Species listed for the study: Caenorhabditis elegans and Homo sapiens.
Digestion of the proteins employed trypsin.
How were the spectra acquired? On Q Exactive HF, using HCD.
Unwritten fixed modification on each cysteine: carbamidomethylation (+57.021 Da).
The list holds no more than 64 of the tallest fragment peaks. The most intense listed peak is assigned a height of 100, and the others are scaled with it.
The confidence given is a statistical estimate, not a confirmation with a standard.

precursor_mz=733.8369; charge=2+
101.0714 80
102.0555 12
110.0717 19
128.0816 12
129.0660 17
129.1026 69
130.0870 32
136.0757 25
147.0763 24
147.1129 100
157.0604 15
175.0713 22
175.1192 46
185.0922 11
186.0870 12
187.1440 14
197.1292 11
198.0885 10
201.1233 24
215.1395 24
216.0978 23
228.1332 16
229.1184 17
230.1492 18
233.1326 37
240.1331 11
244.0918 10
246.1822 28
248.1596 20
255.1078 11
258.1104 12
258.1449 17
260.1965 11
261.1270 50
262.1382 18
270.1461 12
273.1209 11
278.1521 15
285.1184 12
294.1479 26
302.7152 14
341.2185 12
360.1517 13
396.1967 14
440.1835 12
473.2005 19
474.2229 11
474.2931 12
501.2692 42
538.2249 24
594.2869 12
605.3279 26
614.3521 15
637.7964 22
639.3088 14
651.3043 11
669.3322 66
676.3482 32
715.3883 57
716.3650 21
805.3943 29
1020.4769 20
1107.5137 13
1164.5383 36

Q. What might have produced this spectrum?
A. SSQGSSQESDDIVK (confidence 99%)

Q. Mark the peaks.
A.
101.0714  imm Q
102.0555  imm E
129.1026  y1-18
130.0870  y1-17
147.0763  a2
147.1129  y1
157.0604  b2-18
175.0713  b2
246.1822  y2
255.1078  int(SQG-18)
273.1209  int(SQG)
285.1184  b3-18
360.1517  b4
474.2931  y4
637.7964  y12-18^2
676.3482  y6
805.3943  y7
1020.4769  y9
1107.5137  y10
1164.5383  y11

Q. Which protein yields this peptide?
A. Multidrug resistance-associated protein 5 (mrp-5, G5EE72, Caenorhabditis elegans), residues 1372 to 1385.

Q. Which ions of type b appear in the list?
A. b2 and b4.

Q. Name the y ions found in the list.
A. y1, y2, y4, y6, y7, y9, y10 and y11.